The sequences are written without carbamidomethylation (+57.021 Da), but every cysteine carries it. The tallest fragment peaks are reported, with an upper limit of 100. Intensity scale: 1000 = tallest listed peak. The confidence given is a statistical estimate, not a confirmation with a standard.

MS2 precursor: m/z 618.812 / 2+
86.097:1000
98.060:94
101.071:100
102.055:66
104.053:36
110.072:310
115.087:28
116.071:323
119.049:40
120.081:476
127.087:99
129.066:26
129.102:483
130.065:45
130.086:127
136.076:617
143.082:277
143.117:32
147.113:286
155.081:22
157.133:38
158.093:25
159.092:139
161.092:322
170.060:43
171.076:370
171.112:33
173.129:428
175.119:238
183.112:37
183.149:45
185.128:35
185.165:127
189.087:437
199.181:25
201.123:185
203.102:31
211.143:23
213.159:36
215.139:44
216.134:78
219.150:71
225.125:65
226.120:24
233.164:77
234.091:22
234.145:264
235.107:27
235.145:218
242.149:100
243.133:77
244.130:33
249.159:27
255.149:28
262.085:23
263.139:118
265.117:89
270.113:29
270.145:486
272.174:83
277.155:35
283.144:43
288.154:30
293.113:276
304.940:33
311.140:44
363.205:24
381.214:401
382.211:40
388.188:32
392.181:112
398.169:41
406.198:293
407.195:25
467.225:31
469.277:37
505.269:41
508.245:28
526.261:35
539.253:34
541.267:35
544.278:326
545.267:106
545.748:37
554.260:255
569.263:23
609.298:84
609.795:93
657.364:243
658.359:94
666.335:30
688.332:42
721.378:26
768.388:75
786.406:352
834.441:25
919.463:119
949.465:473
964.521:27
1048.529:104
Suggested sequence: STVYEIYFSK
P(correct): 0.99
Calculated monoisotopic mass: 1235.6074 Da; Intensity explained: 70%; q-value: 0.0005; Source protein: F-actin-capping protein subunit beta (DPMN_120165, A0A9D4GMS8); Organism: Dreissena polymorpha
Ions assigned: y1+ (147.113) | y2+ (234.145) | y3+ (381.214) | y4+ (544.278) | y5+ (657.364) | y6+ (786.406) | y7+ (949.465) | y8+ (1048.529) | b2+ (189.087) | b3+ (288.154) | y1-H2O+ (129.102) | y1-NH3+ (130.086) | y2-H2O+ (216.134) | y3-H2O+ (363.205) | y4-H2O+ (526.261) | y6-H2O+ (768.388) | b2-H2O+ (171.076) | b3-H2O+ (270.145) | a2+ (161.092) | TV-CO internal (173.129) | TV-H2O internal (183.112) | TV internal (201.123) | EI-CO internal (215.139) | EI-H2O internal (225.125) | FS internal (235.107) | VY-CO internal (235.145) | EI internal (243.133) | IY-CO internal (249.159) | VY internal (263.139) | YE-CO internal (265.117) | IY internal (277.155) | YF-CO internal (283.144) | YE internal (293.113) | YF internal (311.140) | YEI-H2O internal (388.188) | VYE internal (392.181) | YFS internal (398.169) | YEI internal (406.198) | VYEI internal (505.269) | YEIY internal (569.263) | imm L/I (86.097) | imm E (102.055) | imm F (120.081) | imm Y (136.076)

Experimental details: The sample was obtained from Dreissena polymorpha. Enzymatic digestion was performed using trypsin. Instrument used: Q Exactive HF.